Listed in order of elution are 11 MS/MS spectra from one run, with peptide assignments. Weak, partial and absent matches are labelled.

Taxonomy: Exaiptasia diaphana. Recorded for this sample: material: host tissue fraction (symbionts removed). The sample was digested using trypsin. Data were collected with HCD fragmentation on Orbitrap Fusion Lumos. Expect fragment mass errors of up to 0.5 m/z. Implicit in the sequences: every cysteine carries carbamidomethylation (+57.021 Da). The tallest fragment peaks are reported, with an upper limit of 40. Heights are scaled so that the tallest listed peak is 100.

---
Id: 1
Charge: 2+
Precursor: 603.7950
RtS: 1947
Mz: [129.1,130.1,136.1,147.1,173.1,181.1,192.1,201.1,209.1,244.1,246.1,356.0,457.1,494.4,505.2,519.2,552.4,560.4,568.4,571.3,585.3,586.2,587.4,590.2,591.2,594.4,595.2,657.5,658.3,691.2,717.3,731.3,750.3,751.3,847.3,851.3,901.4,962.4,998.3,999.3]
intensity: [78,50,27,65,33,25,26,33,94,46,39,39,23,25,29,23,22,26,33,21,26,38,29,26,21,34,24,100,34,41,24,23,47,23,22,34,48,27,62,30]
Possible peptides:
1) AHFTPYEDVK	0.99
Formula: C56H79N13O17
Calculated mass: 1205.5717 Da
Intensity explained: 46%
Cleavages seen: 7 of 9
Protein match: MD-2-related lipid-recognition domain-containing protein (A0A913X050)
Residues: 60-69
Ions assigned: 209.1 (b2) | 129.1 (y1-H2O) | 147.1 (y1) | 998.3 (y8) | 750.3 (y6) | 246.1 (y2) | 356.0 (b3) | 851.3 (y7) | 594.4 (precursor-H2O++) | 568.4 (y9++) | 999.3 (y8 isotope) | 136.1 (Imm-Y) | 181.1 (a2) | 717.3 (b6) | 457.1 (b4) | 751.3 (y6 isotope)

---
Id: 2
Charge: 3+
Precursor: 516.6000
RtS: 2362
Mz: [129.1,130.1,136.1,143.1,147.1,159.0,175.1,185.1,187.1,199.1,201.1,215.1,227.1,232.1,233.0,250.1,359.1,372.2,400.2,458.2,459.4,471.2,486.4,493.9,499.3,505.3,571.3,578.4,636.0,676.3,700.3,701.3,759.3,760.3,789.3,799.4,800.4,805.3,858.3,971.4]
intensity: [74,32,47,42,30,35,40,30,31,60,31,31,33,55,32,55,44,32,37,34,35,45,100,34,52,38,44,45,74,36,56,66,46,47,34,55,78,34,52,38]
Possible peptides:
1) NYDAIIDSGKAPQR	0.99
Formula: C66H106N20O23
Calculated mass: 1546.7740 Da
Intensity explained: 33%
Cleavages seen: 8 of 13
Protein match: Glycine N-methyltransferase (A0A913XBK0)
Residues: 179-192
Ions assigned: 486.4 (y9++) | 636.0 (y12++) | 250.1 (a2) | 858.3 (y8) | 136.1 (Imm-Y) | 471.2 (y4) | 578.4 (y11++) | 175.1 (y1) | 971.4 (y9) | 400.2 (y3) | 805.3 (b7) | 372.2 (y7++)

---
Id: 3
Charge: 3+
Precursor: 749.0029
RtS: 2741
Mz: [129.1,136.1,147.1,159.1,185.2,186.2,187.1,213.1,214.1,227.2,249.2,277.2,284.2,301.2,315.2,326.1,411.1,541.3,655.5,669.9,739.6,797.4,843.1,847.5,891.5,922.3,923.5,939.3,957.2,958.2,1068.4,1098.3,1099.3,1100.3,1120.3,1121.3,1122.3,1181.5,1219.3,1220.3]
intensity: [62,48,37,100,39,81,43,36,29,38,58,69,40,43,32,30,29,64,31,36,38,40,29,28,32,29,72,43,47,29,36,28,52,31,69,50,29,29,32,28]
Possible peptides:
1) INPEVVSSCEDEIQNHCSK	0.60
Ions assigned: 129.1 (y1-H2O) | 797.4 (y13++) | 739.6 (b7) | 147.1 (y1)

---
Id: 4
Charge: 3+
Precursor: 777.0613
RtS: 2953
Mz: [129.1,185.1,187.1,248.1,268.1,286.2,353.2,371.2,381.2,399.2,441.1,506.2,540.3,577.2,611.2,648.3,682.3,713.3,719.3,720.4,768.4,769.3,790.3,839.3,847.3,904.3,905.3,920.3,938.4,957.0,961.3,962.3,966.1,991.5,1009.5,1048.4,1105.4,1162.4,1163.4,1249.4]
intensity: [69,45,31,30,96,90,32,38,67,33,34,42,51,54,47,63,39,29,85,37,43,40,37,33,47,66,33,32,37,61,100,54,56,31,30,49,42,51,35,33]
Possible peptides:
1) LATIPTGGGAVAASGGSGGGAAAAEETK	0.99
Formula: C96H161N29O38
Calculated mass: 2328.1557 Da
Intensity explained: 70%
Cleavages seen: 20 of 27
Protein match: Large ribosomal subunit protein P2 (A0A913Y944)
Residues: 62-89
Ions assigned: 961.3 (y11) | 286.2 (b3) | 719.3 (y7) | 381.2 (b4-H2O) | 904.3 (y10) | 648.3 (y6) | 966.1 (y24++) | 577.2 (y5) | 962.3 (y11 isotope) | 1162.4 (y14) | 1048.4 (y12) | 847.3 (y9) | 185.1 (b2) | 768.4 (b9) | 1105.4 (y13) | 506.2 (y4) | 938.4 (b11) | 720.4 (y7 isotope) | 790.3 (y8) | 1163.4 (y14 isotope) | 839.3 (b10) | 1249.4 (y15) | 905.3 (y10 isotope) | 399.2 (b4) | 991.5 (b12-H2O) | 1009.5 (b12) | 248.1 (y2) | 713.3 (b18++)

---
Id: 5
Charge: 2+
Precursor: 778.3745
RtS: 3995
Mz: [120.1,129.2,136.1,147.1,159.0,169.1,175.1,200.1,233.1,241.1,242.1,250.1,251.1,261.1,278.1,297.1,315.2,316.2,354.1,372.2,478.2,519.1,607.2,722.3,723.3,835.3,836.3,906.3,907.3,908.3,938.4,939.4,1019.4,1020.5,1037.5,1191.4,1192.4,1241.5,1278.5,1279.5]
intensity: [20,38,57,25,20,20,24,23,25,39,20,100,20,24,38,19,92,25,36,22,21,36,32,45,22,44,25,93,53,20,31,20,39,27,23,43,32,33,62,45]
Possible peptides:
1) NYSGDIAIDEVGFR	0.99
Formula: C68H102N18O24
Calculated mass: 1554.7314 Da
Intensity explained: 61%
Cleavages seen: 9 of 13
Ions assigned: 250.1 (a2) | 906.3 (y8) | 1278.5 (y12) | 136.1 (Imm-Y) | 907.3 (y8 isotope) | 722.3 (y6) | 1279.5 (y12 isotope) | 835.3 (y7) | 1191.4 (y11) | 1019.4 (y9) | 278.1 (b2) | 519.1 (b5-H2O) | 1192.4 (y11 isotope) | 607.2 (y5) | 1020.5 (y9 isotope) | 836.3 (y7 isotope) | 261.1 (b2-NH3) | 175.1 (y1) | 723.3 (y6 isotope) | 478.2 (y4) | 120.1 (Imm-F)

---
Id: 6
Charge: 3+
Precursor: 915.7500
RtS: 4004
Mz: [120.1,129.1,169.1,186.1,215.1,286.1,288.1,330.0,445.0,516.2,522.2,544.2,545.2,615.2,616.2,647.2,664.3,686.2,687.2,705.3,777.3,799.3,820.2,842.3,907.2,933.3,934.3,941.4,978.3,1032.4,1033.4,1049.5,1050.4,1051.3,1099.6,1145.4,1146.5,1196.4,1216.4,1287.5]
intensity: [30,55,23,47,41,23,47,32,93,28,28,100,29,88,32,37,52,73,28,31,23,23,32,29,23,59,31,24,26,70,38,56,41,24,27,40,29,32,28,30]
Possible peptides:
1) (ac)-SDNKCPACSKPVYFAEEVVASGCK	0.90
Formula: C116H181N31O40S3
Calculated mass: 2744.2244 Da
Intensity explained: 23%
Cleavages seen: 7 of 23
Protein match: LIM zinc-binding domain-containing protein (A0A913YE14)
Residues: 2-25
Ions assigned: 1049.5 (y10) | 129.1 (y1-H2O) | 1050.4 (y10 isotope) | 647.2 (b5) | 1196.4 (y11) | 1287.5 (b11) | 120.1 (Imm-F) | 842.3 (y15++) | 522.2 (y5) | 978.3 (y9)

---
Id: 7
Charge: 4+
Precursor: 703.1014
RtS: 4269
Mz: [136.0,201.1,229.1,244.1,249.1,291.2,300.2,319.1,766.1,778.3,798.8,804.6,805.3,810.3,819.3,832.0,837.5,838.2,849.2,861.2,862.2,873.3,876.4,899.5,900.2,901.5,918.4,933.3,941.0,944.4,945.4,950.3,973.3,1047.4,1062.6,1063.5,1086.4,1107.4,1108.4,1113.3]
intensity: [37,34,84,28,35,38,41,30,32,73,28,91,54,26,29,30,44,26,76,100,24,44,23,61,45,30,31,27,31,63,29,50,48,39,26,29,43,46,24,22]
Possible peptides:
1) LDAVDATGHQLISEDHYASELIQQR	0.90
Formula: C120H189N35O43
Calculated mass: 2808.3678 Da
Intensity explained: 50%
Cleavages seen: 11 of 24
Protein match: Spectrin alpha chain (A0A913XIN2)
Residues: 632-656
Ions assigned: 861.2 (y23+++) | 804.6 (y21+++) | 229.1 (b2) | 944.4 (y8) | 899.5 (y24+++) | 1107.4 (y9) | 837.5 (y22+++) | 873.3 (y7) | 300.2 (b3) | 136.0 (Imm-Y) | 201.1 (a2) | 766.1 (y20+++) | 901.5 (y15++) | 945.4 (y8 isotope) | 933.3 (b17++) | 1062.6 (y18++) | 1108.4 (y9 isotope) | 1113.3 (y19++)

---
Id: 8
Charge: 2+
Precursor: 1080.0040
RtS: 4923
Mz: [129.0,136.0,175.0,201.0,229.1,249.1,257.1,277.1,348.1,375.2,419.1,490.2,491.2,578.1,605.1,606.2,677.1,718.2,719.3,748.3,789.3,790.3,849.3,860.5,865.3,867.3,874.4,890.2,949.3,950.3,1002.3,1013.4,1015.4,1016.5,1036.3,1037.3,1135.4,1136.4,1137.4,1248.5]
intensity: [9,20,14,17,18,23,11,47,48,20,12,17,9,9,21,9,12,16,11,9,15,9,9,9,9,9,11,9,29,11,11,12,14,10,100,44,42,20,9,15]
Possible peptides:
1) YLAVSDDM(ox)LVSCAIDDTVR	0.99
Formula: C90H147N23O34S2
Calculated mass: 2157.9922 Da
Intensity explained: 70%
Cleavages seen: 12 of 18
Protein match: Actin-interacting protein 1 (A0A913X0L7)
Residues: 372-390
Ions assigned: 1036.3 (y9) | 348.1 (b3) | 277.1 (b2) | 1037.3 (y9 isotope) | 1135.4 (y10) | 949.3 (y8) | 249.1 (a2) | 605.1 (y5) | 375.2 (y3) | 1136.4 (y10 isotope) | 490.2 (y4) | 718.2 (y6) | 789.3 (y7) | 1248.5 (y11) | 175.0 (y1) | 419.1 (a4) | 950.3 (y8 isotope) | 257.1 (y2-NH3) | 790.3 (y7 isotope) | 606.2 (y5 isotope)

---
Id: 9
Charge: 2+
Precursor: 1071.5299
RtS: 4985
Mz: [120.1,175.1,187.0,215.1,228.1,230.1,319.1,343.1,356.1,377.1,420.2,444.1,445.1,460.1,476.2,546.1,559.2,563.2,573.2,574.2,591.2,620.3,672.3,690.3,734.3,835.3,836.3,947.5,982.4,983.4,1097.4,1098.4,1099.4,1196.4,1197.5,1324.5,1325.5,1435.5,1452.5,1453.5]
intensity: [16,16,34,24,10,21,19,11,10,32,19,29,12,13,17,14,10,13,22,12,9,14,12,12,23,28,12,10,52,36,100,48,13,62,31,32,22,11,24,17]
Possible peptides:
1) TINDFVQQVDFTNSLTGSR	0.99
Formula: C92H144N26O33
Calculated mass: 2141.0389 Da
Intensity explained: 81%
Cleavages seen: 14 of 18
Protein match: G-protein coupled receptors family 3 profile domain-containing protein (A0A913XEA7)
Residues: 414-432
Ions assigned: 1097.4 (y10) | 1196.4 (y11) | 982.4 (y9) | 1098.4 (y10 isotope) | 983.4 (y9 isotope) | 187.0 (a2) | 1324.5 (y12) | 1197.5 (y11 isotope) | 444.1 (b4) | 835.3 (y8) | 215.1 (b2) | 1452.5 (y13) | 734.3 (y7) | 573.2 (b5-H2O) | 1325.5 (y12 isotope) | 420.2 (y4) | 319.1 (y3) | 1453.5 (y13 isotope) | 120.1 (Imm-F) | 175.1 (y1) | 620.3 (y6) | 563.2 (a5) | 672.3 (b6-H2O) | 690.3 (b6) | 836.3 (y8 isotope) | 445.1 (b4 isotope) | 1435.5 (y13-NH3) | 591.2 (b5)

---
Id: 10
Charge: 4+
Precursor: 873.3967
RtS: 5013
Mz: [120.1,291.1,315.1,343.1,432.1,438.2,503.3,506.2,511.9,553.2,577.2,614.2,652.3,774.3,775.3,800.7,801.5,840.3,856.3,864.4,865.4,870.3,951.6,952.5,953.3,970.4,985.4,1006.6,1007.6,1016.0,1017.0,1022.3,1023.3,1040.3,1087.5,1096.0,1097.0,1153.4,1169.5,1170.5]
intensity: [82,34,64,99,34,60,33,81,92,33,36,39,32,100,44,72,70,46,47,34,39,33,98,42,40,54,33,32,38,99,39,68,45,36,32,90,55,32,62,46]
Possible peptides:
1) QTSHPM(ox)AAISIFCEGDEPQDFKDAFVDFGSK	0.98
Formula: C153H224N38O52S2
Calculated mass: 3489.5493 Da
Intensity explained: 39%
Cleavages seen: 13 of 30
Protein match: Gelsolin-like domain-containing protein (A0A913XSL7)
Residues: 104-134
Ions assigned: 1016.0 (y18++) | 951.6 (y17++) | 1096.0 (y19++) | 120.1 (Imm-F) | 1169.5 (y20++) | 438.2 (y4) | 840.3 (b8) | 865.4 (y15++) | 1040.3 (b10) | 577.2 (b11++ or y15+++) | 291.1 (y3) | 553.2 (y5) | 870.3 (y8) | 985.4 (y9) | 1153.4 (b11) | 652.3 (y6)

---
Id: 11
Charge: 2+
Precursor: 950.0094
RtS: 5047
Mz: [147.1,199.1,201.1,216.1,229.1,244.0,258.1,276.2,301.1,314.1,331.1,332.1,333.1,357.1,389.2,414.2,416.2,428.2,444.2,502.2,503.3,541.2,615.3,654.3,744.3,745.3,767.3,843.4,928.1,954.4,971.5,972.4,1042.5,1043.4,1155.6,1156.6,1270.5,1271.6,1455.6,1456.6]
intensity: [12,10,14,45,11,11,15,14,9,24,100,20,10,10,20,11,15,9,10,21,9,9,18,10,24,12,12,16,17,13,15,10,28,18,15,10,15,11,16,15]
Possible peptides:
1) SQDIGQDLAQVELLIEK	0.99
Formula: C82H139N21O30
Calculated mass: 1897.9997 Da
Intensity explained: 74%
Cleavages seen: 12 of 16
Ions assigned: 331.1 (b3) | 216.1 (b2) | 1042.5 (y9) | 744.3 (y6 or b7) | 314.1 (b3-NH3) | 502.2 (y4) | 389.2 (y3) | 1043.4 (y9 isotope) | 615.3 (y5) | 1455.6 (y13) | 843.4 (y7) | 971.5 (y8) | 1155.6 (y10 or b11) | 258.1 (y2-H2O) | 1456.6 (y13 isotope) | 1270.5 (y11) | 416.2 (a4) | 276.2 (y2) | 954.4 (y8-NH3) | 147.1 (y1) | 1271.6 (y11 isotope) | 972.4 (y8 isotope) | 444.2 (b4) | 199.1 (b2-NH3) | 503.3 (y4 isotope)